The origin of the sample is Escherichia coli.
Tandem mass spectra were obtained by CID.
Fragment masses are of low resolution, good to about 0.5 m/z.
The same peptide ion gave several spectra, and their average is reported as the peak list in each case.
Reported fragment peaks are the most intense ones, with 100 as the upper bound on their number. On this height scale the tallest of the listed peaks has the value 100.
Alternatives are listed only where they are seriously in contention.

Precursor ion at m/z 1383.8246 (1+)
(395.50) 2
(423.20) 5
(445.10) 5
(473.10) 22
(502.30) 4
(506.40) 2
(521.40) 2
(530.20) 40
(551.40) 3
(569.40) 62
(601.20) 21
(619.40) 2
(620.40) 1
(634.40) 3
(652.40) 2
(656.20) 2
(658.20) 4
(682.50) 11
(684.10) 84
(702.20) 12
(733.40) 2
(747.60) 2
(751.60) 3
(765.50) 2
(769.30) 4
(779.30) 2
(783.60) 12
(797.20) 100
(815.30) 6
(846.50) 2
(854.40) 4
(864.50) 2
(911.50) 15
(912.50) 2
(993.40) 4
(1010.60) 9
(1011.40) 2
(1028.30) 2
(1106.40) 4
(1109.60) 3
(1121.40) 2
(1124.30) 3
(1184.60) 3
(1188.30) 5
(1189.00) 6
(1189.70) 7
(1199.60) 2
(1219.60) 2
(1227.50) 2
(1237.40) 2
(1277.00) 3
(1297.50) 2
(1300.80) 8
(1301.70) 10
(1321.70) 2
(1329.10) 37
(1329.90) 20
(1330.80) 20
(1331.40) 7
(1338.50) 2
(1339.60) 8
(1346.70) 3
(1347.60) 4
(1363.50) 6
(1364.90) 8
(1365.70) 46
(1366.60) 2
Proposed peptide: Q[Gln->pyro-Glu]YVVGATLPVLLK (near certain)
Chemical formula: C67H110N14O17 | Theoretical neutral mass: 1382.8173 Da | Explained intensity: 63% | Bond coverage: 6 of 12 | Protein match: Bacteriophage adsorption protein A (nfrA, P31600) | Species: Escherichia coli | Residues whose order the peaks leave open: Q1-V3, P9-K13
Peak identities:
m/z 473.10: b4
m/z 530.20: b5
m/z 569.40: y5
m/z 601.20: b6
m/z 682.50: y6
m/z 684.10: b7-H2O
m/z 702.20: b7
m/z 783.60: y7
m/z 797.20: b8-H2O
m/z 911.50: y9
m/z 912.50: y9+i
m/z 1010.60: y10
m/z 1011.40: y10+i
m/z 1365.70: p-H2O